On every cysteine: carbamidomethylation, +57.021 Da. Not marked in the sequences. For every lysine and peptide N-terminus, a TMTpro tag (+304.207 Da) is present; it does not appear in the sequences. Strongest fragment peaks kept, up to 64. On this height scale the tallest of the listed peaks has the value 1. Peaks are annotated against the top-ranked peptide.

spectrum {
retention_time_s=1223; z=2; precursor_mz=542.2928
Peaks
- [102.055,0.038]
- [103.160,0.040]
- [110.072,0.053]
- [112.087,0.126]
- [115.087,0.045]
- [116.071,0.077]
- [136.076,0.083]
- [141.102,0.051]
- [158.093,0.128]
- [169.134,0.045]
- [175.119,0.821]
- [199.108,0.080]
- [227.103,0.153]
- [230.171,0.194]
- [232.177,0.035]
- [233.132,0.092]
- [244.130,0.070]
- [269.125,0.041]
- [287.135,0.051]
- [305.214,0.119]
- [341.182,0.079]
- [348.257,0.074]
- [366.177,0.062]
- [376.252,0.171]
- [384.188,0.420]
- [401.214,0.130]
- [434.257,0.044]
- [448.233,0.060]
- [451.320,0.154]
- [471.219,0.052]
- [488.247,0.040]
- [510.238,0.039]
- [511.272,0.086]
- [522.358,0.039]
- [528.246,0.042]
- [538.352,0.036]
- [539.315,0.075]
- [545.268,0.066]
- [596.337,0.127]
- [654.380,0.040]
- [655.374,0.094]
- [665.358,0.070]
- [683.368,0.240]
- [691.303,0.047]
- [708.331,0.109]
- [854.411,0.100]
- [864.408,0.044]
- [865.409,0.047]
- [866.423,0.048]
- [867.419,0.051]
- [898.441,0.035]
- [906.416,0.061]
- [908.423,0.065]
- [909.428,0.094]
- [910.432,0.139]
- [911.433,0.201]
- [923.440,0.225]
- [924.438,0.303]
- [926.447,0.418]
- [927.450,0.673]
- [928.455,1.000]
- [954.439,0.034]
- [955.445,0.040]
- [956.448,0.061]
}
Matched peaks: 175.119 y1, 401.214 y3, 488.247 y4, 545.268 y5, 708.331 y6, 376.252 b1, 539.315 b2, 596.337 b3, 683.368 b4, 158.093 y1-NH3, 287.135 y2-NH3, 384.188 y3-NH3, 471.219 y4-NH3, 528.246 y5-NH3, 691.303 y6-NH3, 665.358 b4-H2O, 348.257 a1, 655.374 a4, 102.055 E immonium, 112.087 R-NH3 immonium, 136.076 Y immonium, 305.214 cleaved tag
Peptide candidates:
1. AYGSPER - 0.99
Elemental formula: C41[13C]7H75N11[15N]2O15
Explained intensity: 37%
Cleavages seen: 5 of 6
Neutral mass: 1082.571 Da

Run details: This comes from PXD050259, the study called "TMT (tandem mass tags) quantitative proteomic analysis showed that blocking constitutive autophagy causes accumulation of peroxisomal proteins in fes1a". The sample was sourced from Arabidopsis thaliana. The sample: material: seedlings; medium: MS solid medium. The digest was prepared with trypsin. The instrument in this experiment was Q Exactive HF; ions were fragmented by HCD.